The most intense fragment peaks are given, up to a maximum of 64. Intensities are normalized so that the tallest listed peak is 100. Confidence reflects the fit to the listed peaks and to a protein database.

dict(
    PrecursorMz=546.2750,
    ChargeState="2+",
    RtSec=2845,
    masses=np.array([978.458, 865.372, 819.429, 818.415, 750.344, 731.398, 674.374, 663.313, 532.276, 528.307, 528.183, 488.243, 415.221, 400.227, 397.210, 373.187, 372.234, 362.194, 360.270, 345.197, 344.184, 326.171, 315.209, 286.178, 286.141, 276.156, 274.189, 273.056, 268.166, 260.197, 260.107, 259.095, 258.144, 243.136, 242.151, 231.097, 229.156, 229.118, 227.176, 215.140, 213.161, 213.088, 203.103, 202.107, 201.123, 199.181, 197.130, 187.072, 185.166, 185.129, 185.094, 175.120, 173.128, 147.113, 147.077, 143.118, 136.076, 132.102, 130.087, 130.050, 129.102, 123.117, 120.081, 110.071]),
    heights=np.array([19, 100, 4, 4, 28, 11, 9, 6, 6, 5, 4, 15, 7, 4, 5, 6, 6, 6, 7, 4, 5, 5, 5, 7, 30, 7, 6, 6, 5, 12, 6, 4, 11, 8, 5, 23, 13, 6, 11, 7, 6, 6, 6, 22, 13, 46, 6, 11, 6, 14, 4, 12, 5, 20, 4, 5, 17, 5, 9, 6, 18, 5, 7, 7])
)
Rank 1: IIDSMEEVR (high, 99%)
Modified residues: none; Chemical formula: C45H78N12O17S; Precursor error: +2.4 ppm; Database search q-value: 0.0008; Source protein: cGMP-dependent protein kinase 1 isoform X1 (prkg3, A0AC58I722); Residues: 296-304; Neutral mass: 1090.535 Da
Fragment annotation:
m/z 175.120: y1
m/z 199.181: a2
m/z 227.176: b2
m/z 274.189: y2
m/z 532.276: y4
m/z 663.313: y5
m/z 750.344: y6
m/z 865.372: y7
m/z 978.458: y8

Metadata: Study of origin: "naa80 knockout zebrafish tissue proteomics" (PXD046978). Organism: Danio rerio. The peptides result from digestion with trypsin. MS2 spectra: HCD, acquired on Orbitrap Exploris 480.